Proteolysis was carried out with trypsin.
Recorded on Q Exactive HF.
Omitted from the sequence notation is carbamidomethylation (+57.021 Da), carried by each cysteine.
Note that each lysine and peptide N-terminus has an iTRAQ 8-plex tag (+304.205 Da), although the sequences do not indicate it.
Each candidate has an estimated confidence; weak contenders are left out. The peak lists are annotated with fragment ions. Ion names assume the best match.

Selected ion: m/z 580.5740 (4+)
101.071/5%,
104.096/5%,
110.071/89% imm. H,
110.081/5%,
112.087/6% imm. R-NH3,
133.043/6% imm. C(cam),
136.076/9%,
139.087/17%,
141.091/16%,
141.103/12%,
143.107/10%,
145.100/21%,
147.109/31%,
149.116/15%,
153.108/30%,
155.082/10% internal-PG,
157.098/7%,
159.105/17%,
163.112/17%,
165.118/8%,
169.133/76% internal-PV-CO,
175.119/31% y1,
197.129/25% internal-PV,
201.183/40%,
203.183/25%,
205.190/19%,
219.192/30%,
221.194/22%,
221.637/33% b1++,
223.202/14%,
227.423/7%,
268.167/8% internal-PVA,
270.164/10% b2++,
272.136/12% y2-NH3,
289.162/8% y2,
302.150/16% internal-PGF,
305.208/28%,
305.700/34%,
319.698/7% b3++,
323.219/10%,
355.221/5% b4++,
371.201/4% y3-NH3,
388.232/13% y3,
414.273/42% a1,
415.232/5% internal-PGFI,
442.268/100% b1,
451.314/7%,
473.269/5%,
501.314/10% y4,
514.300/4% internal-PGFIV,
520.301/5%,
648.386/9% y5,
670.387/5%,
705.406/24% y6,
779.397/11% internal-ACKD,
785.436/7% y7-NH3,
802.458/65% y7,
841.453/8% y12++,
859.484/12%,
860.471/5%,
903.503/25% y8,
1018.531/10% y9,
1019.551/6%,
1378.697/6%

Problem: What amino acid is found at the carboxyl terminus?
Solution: It is arginine (R).

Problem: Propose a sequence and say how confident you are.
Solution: HPVACKDTPGFIVNR, firm

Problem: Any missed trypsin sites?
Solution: 1: after K6.

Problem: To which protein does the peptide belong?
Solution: Hydroxyacyl-coenzyme A dehydrogenase, mitochondrial (A0A8C2PLV1), residues 207 to 221; number of other genes with the same peptide: 2.